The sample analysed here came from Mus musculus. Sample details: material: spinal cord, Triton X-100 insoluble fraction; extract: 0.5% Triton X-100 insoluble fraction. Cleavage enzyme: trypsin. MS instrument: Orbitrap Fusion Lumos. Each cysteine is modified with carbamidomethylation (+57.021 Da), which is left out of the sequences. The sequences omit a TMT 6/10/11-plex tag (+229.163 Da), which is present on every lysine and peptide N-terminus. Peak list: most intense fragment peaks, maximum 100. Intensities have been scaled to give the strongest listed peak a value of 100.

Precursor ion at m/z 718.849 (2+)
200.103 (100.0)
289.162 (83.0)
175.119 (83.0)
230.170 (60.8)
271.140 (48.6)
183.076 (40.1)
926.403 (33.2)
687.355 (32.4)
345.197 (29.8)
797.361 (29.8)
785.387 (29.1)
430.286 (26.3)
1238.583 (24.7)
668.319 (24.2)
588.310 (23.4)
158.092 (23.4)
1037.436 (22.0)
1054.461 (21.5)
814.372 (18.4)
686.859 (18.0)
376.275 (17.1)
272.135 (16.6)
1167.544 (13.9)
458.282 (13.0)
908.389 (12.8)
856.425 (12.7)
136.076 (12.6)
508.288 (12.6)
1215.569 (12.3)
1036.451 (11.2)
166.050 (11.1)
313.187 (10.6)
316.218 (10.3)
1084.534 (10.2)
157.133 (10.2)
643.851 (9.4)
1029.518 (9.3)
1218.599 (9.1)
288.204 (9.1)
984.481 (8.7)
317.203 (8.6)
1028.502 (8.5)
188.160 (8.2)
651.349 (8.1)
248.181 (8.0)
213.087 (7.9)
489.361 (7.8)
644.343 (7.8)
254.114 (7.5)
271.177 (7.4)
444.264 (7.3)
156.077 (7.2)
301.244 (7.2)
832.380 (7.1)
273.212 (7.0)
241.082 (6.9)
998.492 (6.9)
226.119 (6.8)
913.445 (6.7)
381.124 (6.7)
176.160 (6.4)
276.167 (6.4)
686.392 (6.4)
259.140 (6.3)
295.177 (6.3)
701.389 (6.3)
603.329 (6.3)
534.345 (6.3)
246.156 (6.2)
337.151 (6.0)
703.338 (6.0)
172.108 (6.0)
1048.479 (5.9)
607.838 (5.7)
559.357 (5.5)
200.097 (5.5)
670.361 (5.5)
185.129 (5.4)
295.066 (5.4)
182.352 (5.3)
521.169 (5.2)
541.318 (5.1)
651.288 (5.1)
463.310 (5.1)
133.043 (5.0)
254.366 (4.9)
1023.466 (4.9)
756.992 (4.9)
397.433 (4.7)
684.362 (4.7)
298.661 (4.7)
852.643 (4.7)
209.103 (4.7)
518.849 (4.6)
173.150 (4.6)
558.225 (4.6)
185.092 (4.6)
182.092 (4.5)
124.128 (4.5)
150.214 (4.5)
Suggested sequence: DIM(ox)EDAIDNR
Confidence: firm
Runners-up: none close
Explained intensity: 34% | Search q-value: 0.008 | Protein match: Syntaxin-binding protein 3 (Stxbp3, Q60770) | Position in protein: 480-489 | Neutral mass: 1435.683 Da | Order not fixed by the main ion series: A6-D8
Fragment annotation: {"158.092": "y(1)-NH3", "175.119": "y(1)", "230.170": "tag ion", "272.135": "y(2)-NH3", "289.162": "y(2)", "317.203": "a(1)", "345.197": "b(1)", "430.286": "a(2)", "458.282": "b(2)", "541.318": "b(3)-CH4SO", "588.310": "y(5)", "670.361": "b(4)-CH4SO", "703.338": "y(6)", "785.387": "b(5)-CH4SO", "814.372": "y(7)-H2O", "832.380": "y(7)", "856.425": "b(6)-CH4SO", "1028.502": "y(9)-CH4SO", "1084.534": "b(8)-CH4SO"}